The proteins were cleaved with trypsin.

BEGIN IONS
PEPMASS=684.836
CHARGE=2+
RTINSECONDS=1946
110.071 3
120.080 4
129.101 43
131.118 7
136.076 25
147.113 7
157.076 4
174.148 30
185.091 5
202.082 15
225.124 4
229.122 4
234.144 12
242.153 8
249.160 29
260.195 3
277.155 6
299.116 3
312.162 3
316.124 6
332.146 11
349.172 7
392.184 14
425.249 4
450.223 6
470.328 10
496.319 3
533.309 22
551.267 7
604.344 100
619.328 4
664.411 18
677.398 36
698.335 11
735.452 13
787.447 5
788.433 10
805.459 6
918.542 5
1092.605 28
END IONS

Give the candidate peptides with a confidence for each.
  NSNIELFTTN(+0.98)SK (95%)

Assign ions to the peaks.
120.08 imm(F), 129.10 y1-18, 147.11 y1, 202.08 b2, 234.14 y2, 316.12 b3, 332.15 y3-17, 349.17 y3, 450.22 y4, 551.27 y5, 698.34 y6